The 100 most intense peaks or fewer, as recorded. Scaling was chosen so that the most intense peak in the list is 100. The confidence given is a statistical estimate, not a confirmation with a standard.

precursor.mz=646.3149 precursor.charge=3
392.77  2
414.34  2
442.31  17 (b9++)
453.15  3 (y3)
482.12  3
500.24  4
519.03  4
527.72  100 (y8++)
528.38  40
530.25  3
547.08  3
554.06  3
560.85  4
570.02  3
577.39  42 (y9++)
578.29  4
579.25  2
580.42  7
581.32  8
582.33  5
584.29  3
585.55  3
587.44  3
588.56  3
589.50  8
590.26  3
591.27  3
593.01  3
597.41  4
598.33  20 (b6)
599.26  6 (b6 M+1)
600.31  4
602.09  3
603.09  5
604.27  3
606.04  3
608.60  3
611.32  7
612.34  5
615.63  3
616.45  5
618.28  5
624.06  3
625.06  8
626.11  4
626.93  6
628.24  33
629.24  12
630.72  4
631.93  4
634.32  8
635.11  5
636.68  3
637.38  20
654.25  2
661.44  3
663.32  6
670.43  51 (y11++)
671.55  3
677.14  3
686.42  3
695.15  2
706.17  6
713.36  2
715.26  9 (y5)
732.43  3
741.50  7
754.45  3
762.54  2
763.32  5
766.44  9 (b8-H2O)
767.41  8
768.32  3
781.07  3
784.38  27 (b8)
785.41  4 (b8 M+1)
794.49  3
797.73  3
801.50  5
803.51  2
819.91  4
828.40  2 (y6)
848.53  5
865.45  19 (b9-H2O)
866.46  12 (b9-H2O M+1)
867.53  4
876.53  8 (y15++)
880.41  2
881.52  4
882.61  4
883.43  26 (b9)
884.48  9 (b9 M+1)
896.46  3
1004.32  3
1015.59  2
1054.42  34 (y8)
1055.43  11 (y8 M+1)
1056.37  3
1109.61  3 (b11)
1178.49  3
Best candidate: ANLDLASVVPELDM(ox)YDR
Chance of being right: 99%
PTMs: oxidation on M14; Intensity explained: 51%; Backbone bonds with an ion: 7 of 16; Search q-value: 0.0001

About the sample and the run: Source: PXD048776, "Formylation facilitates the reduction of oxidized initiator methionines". Derived from Escherichia coli. Digest: trypsin. Peptide fragmentation: CID. The fragment scans are low resolution (about ±0.5 m/z).